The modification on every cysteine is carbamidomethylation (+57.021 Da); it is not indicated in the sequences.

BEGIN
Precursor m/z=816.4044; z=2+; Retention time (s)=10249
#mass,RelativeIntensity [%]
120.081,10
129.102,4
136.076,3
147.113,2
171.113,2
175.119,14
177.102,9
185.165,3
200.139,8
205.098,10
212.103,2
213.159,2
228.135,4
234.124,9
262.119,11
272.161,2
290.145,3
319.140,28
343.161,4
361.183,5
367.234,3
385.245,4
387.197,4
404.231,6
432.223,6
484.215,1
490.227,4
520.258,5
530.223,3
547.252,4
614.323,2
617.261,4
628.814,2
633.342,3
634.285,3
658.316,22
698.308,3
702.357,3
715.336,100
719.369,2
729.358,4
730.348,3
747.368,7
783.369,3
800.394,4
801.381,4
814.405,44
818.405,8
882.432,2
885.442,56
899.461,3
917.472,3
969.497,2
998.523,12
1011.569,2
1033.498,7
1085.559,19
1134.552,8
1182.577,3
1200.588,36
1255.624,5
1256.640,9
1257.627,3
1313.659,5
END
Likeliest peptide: GFNIDSLAVGPAEADR
Estimated probability: 99%
Other candidates: none
Molecular formula: C70H110N20O25
Theoretical neutral mass: 1630.7951 Da
Explained intensity: 85%
Bonds covered: 13 of 15
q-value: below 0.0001
Neutral mass: 1630.794 Da
Stretches of unproven order: G1-F2, P11-A12
Labelled peaks: 175.119 y1; 290.145 y2; 361.183 y3; 490.227 y4; 658.316 y6; 715.336 y7; 814.405 y8; 885.442 y9; 998.523 y10; 1085.559 y11; 1200.588 y12; 1313.659 y13; 205.098 b2; 319.140 b3; 432.223 b4; 547.252 b5; 634.285 b6; 747.368 b7; 818.405 b8; 917.472 b9; 698.308 y7-NH3; 1182.577 y12-H2O; 530.223 b5-NH3; 617.261 b6-NH3; 729.358 b7-H2O; 800.394 b8-H2O; 801.381 b8-NH3; 899.461 b9-H2O; 177.102 a2; 404.231 a4; 719.369 a7; 171.113 int(AV); 200.139 int(NI-CO); 228.135 int(NI); 234.124 int(FN-CO); 262.119 int(FN); 272.161 int(SLA); 343.161 int(NID); 120.081 Imm-F

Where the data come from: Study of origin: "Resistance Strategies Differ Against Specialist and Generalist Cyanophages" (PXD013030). The sample: organism: Synechococcus; treatment: cyanophage infection. The protease used was trypsin. Peptides were fragmented with HCD and the spectra were recorded on Q Exactive.